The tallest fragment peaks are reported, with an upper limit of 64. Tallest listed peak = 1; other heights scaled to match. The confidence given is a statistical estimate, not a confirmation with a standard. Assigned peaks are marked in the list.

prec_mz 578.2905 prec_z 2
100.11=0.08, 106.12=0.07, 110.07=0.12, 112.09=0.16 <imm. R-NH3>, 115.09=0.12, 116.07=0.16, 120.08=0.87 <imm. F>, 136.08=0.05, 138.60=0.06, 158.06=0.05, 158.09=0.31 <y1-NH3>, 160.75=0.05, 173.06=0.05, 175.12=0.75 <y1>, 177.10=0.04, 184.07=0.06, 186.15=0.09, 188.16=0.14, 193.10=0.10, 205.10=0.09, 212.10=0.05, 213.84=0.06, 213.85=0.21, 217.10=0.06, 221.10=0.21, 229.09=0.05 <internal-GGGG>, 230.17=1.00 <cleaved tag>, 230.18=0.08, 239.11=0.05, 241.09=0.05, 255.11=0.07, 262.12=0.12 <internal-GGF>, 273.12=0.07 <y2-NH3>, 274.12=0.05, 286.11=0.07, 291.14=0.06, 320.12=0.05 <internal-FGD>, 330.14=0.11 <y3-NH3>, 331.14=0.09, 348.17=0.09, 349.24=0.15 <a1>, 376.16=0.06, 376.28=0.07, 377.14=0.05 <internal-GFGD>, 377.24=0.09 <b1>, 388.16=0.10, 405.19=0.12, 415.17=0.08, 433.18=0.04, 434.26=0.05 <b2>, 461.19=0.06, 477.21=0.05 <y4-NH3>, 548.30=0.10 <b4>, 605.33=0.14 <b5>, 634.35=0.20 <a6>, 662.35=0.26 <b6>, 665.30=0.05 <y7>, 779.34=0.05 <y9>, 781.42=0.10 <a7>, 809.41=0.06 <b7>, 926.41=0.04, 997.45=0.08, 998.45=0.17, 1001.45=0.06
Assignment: [TMT6plex]-FGGGGGFGDR (confidence 99%)
Modified residues: a TMT 6/10/11-plex tag on the N-terminus
Molecular formula: C48[13C]4H75N14[15N]O15
Mass error: -0.6 ppm
Share of listed intensity explained: 58%
Cleavages seen: 8 of 9

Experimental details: The sample originates from Drosophila melanogaster. Conditions of this sample: material: whole embryos; time: 3-5 h after egg laying (post-MZT); extract: iPOND streptavidin pull-down of EdU-labelled nascent chromatin; multiplexed conditions: EdU pulse and thymidine chase replicates. Digestion was done with trypsin. Method used for fragmentation: HCD.